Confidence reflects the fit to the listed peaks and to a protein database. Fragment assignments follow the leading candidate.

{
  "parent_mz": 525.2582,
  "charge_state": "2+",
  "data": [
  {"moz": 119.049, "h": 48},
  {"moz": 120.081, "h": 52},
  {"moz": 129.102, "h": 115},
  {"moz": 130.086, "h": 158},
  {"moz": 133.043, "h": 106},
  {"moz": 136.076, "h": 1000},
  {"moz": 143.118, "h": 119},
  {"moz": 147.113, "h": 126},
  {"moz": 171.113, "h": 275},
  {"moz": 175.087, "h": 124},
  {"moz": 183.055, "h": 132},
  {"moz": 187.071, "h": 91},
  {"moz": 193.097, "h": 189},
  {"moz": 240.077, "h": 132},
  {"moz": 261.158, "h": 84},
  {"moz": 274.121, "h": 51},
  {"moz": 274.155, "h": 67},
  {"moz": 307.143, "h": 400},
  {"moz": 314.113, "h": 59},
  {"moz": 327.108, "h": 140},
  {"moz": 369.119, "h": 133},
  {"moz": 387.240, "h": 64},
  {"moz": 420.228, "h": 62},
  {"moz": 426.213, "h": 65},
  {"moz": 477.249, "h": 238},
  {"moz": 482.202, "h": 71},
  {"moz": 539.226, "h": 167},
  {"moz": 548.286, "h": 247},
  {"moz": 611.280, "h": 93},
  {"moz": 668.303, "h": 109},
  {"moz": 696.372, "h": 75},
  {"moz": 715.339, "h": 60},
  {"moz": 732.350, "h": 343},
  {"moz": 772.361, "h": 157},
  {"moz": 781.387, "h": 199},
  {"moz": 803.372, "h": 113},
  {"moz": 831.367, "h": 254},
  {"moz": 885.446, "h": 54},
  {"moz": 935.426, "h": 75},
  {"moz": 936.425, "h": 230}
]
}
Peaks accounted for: [(147.113, "y(1) +K"), (307.143, "y(2) +C[Carbamidomethyl]"), (420.228, "y(3) +L"), (477.249, "y(4) +G"), (548.286, "y(5) +A"), (936.425, "y(8) +GEW[Oxidation]"), (171.113, "b(2) +LG"), (129.102, "y(1)-H2O"), (130.086, "y(1)-NH3"), (143.118, "a(2)"), (133.043, "immonium C(cam)")]
Best hit: LGEW[Oxidation]AGLC[Carbamidomethyl]K
Match confidence: 0.75

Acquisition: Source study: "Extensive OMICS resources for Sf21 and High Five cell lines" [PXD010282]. Species in the dataset: Spodoptera frugiperda and Trichoplusia ni. Sample details: strain: Sf21; material: cells; extract: tryptic peptides, high pH reversed-phase prefractionated; method: MaxQuant Andromeda peak list, HCD FTMS. Enzyme: trypsin. Note that fragments of known charge are reported as if singly charged.